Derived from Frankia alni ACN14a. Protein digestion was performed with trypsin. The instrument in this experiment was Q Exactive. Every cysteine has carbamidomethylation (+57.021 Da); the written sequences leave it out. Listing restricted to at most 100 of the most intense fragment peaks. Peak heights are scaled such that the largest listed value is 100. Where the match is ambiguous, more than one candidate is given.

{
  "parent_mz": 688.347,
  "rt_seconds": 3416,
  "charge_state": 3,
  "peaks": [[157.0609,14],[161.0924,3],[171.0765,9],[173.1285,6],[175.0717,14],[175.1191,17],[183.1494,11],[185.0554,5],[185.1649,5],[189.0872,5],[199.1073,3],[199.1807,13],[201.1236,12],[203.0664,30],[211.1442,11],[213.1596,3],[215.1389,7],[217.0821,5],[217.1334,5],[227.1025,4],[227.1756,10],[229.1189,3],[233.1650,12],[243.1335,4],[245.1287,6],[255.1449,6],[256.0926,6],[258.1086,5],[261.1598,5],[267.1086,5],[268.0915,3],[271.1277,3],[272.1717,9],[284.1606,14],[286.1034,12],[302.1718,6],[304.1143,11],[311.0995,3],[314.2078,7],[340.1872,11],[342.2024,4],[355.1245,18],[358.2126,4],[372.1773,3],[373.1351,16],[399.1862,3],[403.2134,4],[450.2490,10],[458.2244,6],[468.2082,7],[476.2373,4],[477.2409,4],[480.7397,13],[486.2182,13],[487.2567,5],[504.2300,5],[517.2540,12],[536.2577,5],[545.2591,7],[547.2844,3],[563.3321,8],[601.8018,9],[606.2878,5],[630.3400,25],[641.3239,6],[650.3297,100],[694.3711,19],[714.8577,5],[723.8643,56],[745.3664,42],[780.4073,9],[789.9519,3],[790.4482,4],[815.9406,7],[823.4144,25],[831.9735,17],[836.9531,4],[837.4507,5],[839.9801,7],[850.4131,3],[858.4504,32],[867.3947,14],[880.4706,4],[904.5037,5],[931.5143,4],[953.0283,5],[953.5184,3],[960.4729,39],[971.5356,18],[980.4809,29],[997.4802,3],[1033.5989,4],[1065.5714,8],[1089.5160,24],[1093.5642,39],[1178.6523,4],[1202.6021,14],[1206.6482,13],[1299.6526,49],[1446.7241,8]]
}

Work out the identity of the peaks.
y(1) +R = 175.1191, y(3) +FQ = 450.2490, y(4) +L = 563.3321, y(5) +M = 694.3711, y(6) +E = 823.4144, y(7) +H = 960.4729, y(7)++ = 480.7397, y(8) +E = 1089.5160, y(8)++ = 545.2591, y(9) +L = 1202.6021, y(9)++ = 601.8018, y(10) +P = 1299.6526, y(10)++ = 650.3297, y(11) +F = 1446.7241, y(11)++ = 723.8643, y(12)++ +I = 780.4073, y(13)++ +L = 836.9531, y(14)++ +S = 880.4706, b(2) +SD = 203.0664, b(3) +T = 304.1143, b(5) +SL = 504.2300, y(8)-H2O++ = 536.2577, y(10)-H2O++ = 641.3239, y(11)-H2O++ = 714.8577, b(2)-H2O = 185.0554, b(3)-H2O = 286.1034, b(4)-H2O = 373.1351, b(5)-H2O = 486.2182, a(2) = 175.0717, a(5) = 476.2373, internal TS-CO = 161.0924, internal TS-H2O = 171.0765, internal SL-CO = 173.1285, internal PL-CO = 183.1494, internal TS = 189.0872, internal LI-CO = 199.1807, internal SL = 201.1236, internal PL = 211.1442, internal LE-CO = 215.1389, internal DT = 217.0821, internal FP-CO = 217.1334, internal LI = 227.1756, internal IF-CO = 233.1650, internal LE = 243.1335, internal FP = 245.1287, internal IF = 261.1598, internal EH = 267.1086, internal TSL-H2O = 284.1606, internal TSL = 302.1718, internal SLI = 314.2078, internal PLE = 340.1872, internal IFP = 358.2126, internal FPLE = 487.2567, internal PLEHE = 606.2878, y(13)++ M+1 = 837.4507

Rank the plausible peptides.
  SDTSLIFPLEHEMLFQR, probability 99%

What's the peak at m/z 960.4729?
It is y(7) at m/z 960.4729: the last 7 residues (HEMLFQR), charge 1+.

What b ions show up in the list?
b2, b3 and b5.

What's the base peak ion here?
The identity of the m/z 650.3297 peak is y(10)++: the last 10 residues (PLEHEMLFQR), charge 2+.